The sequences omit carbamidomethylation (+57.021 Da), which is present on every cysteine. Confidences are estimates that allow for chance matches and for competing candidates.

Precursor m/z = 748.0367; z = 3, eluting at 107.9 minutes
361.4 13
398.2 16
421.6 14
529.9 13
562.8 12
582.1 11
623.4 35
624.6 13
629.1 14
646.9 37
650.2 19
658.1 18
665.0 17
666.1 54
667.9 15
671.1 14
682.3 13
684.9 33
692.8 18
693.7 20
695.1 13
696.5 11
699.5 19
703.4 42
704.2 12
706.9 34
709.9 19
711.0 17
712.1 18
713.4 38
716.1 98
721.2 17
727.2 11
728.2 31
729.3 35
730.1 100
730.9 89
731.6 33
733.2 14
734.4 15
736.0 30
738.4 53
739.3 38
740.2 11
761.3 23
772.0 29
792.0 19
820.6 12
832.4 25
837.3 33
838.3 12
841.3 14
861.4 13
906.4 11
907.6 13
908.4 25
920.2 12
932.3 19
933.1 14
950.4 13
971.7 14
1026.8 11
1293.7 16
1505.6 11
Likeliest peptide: SMLEELESMLEIVDPQPPGK 0.90
Modified residues: none | Theoretical neutral mass: 2241.0909 Da | Error: -1.2 ppm | Share of listed intensity explained: 18% | Bond coverage: 7 of 19 | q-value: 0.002 | Order not fixed by the main ion series: S1-E7, S8-E11, P15-Q16, P18-K20
Annotated peaks:
361.4 13 none
398.2 16 y4
421.6 14 none
529.9 13 none
562.8 12 none
582.1 11 none
623.4 35 y6
624.6 13 none
629.1 14 none
646.9 37 b11²⁺
650.2 19 none
658.1 18 none
665.0 17 none
666.1 54 none
667.9 15 none
671.1 14 none
682.3 13 none
684.9 33 none
692.8 18 none
693.7 20 none
695.1 13 none
696.5 11 none
699.5 19 none
703.4 42 b12²⁺ or b6
704.2 12 none
706.9 34 none
709.9 19 none
711.0 17 none
712.1 18 none
713.4 38 none
716.1 98 none
721.2 17 none
727.2 11 none
728.2 31 none
729.3 35 none
730.1 100 none
730.9 89 none
731.6 33 none
733.2 14 none
734.4 15 none
736.0 30 none
738.4 53 y7
739.3 38 none
740.2 11 none
761.3 23 none
772.0 29 none
792.0 19 none
820.6 12 none
832.4 25 b7
837.3 33 y8
838.3 12 y8+i
841.3 14 none
861.4 13 none
906.4 11 none
907.6 13 none
908.4 25 none
920.2 12 none
932.3 19 none
933.1 14 none
950.4 13 y9
971.7 14 b17²⁺
1026.8 11 none
1293.7 16 none
1505.6 11 none

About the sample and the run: The peptides come from proteins digested with trypsin. Precursor fragmentation: CID. Fragment tolerance: 0.5 m/z.